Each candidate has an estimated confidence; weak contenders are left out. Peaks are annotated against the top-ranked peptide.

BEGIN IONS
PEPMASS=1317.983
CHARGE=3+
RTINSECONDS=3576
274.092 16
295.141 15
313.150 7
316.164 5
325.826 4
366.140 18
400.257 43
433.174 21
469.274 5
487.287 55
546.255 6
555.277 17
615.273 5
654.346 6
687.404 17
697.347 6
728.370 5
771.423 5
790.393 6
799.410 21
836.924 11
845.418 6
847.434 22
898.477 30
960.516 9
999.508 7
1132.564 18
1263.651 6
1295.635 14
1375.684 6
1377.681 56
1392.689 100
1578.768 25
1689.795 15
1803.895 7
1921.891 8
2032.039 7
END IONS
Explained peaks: 400.257 -> y(4) | 487.287 -> y(5) +S | 687.404 -> y(7) +SI | 847.434 -> y(8) +C(+57.02) | 960.516 -> y(9) +I | 1132.564 -> y(11) +GD | 1295.635 -> y(12) +Y | 1392.689 -> y(13) +P | 1578.768 -> y(14) +W | 1921.891 -> y(17) +TNQ | 728.370 -> b(7) | 799.410 -> b(8) +A | 898.477 -> b(9) +V | 999.508 -> b(10) +T | 1263.651 -> b(12) +TY | 1377.681 -> b(13) +N | 1689.795 -> b(16) +PNT | 845.418 -> b(16)++ | 469.274 -> y(5)-H2O | 1375.684 -> y(13)-NH3 | 316.164 -> b(3)-H2O | 295.141 -> internal-PNT-H2O | 313.150 -> internal-PNT | 433.174 -> internal-PYGD | 546.255 -> internal-PYGDI | 555.277 -> internal-PNTLE | 654.346 -> internal-PNTLEV
Best candidate: VFSVGTHAVTTYNPNTLEVTNQWPYGDIC(+57.02)SISPVGK
Probability correct: 90%
Monoisotopic mass: 3950.9149 Da | Explained intensity: 86% | Cleavages seen: 17 of 35 | Source protein: DnaJ heat shock protein family (Hsp40) member C13 (Dnajc13, D4AFX7) | Protein positions: 27-62 | Neutral mass: 3950.927 Da

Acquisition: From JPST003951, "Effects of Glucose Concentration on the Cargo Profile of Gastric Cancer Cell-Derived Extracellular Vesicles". This sample is of Mus musculus origin. EVs isolated from conditioned media of GAN-KP cells; proteins analysed by LC-MS/MS on a Q Exactive and searched against SwissProt Mus musculus. Sample details: strain: GAN-KP gastric cancer cells; material: extracellular vesicles from conditioned medium. The digestion used trypsin. Note that the instrument was Q Exactive.